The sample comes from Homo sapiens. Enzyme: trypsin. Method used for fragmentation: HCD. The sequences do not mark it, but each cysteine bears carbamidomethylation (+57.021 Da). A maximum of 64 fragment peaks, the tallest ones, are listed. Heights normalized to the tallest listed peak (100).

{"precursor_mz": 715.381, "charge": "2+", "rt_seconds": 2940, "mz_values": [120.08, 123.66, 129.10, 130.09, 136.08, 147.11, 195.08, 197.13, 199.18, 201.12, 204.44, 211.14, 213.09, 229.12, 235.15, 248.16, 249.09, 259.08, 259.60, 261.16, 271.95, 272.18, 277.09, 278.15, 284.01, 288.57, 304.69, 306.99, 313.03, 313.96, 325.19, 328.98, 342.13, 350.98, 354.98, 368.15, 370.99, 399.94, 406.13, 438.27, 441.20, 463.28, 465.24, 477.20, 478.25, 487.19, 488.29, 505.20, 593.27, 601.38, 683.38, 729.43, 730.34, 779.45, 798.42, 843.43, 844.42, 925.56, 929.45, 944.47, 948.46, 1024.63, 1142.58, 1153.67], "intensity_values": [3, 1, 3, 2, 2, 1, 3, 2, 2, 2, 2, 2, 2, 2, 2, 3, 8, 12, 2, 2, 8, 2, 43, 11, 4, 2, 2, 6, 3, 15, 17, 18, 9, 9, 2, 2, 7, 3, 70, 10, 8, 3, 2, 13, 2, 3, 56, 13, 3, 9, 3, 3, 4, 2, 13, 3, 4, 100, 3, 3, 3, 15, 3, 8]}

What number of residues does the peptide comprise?
The peptide is 12 residues long.

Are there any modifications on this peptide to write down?
Yes, the peptide has oxidation on M1.

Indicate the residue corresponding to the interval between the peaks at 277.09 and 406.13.
The two peaks differ by 129.04; this matches glutamate (E), residue mass 129.04.

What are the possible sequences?
M[Oxidation]EEVPVQIPIMK
Est. probability: 0.99
Lower-ranked matches: nothing close

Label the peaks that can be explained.
129.10 [y1-H2O]; 130.09 [y1-NH3]; 147.11 [y1]; 197.13 [int. VP]; 201.12 [int. EV-CO]; 211.14 [int. IP]; 213.09 [b2-CH4SO]; 229.12 [int. EV]; 249.09 [a2]; 259.08 [b2-H2O]; 277.09 [b2]; 278.15 [y2]; 325.19 [int. PVQ]; 342.13 [b3-CH4SO]; 406.13 [b3]; 438.27 [int. PVQI]; 441.20 [b4-CH4SO]; 463.28 [y8++]; 477.20 [a4]; 487.19 [b4-H2O]; 488.29 [y4]; 505.20 [b4]; 601.38 [y5]; 683.38 [precursor-CH4SO++]; 729.43 [y6]; 925.56 [y8]; 1024.63 [y9]; 1153.67 [y10]

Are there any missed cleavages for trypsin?
No.

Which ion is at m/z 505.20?
For m/z 505.20, the assignment is b4: the first 4 residues (MEEV), charge 1+.

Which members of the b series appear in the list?
b2, b3 and b4.